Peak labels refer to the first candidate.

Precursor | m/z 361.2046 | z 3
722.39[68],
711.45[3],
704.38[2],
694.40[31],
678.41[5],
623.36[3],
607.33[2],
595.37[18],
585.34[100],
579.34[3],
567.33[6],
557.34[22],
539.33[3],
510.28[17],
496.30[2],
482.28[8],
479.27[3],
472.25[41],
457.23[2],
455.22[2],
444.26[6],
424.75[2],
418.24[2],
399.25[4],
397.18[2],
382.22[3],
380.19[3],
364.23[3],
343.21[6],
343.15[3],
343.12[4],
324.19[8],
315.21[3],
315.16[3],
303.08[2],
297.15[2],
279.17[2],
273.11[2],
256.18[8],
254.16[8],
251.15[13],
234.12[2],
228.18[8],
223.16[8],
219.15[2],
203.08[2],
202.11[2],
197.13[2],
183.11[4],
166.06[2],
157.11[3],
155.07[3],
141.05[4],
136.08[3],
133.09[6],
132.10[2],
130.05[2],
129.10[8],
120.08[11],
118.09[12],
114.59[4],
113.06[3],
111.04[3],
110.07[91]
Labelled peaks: 118.09 [y1]; 256.18 [b2]; 343.21 [b3]; 472.25 [b4]; 585.34 [b5]; 722.39 [b6]; 418.24 [b7++]; 120.08 [b2-NH3++]; 455.22 [b4-NH3]; 567.33 [b5-H2O]; 704.38 [b6-H2O]; 228.18 [a2]; 315.21 [a3]; 444.26 [a4]; 557.34 [a5]; 694.40 [a6]; 223.16 [internal-LH-CO]; 251.15 [internal-LH]; 364.23 [internal-LHL]; 380.19 [internal-ELH]; 110.07 [immonium H]
Candidates, best first:
1. RVSELHLEV - 99%
Formula: C47H80N14O15 | Backbone bonds with an ion: 7 of 8 | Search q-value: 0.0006

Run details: Origin (species): Homo sapiens. Sample conditions: material: lung tumor tissue; clinical group: non-small cell lung carcinoma; extract: MHC class I immunoprecipitation (W6/32), eluted peptides. Which protease was used? None; the peptides were measured undigested. What were the spectra measured on? orbitrap.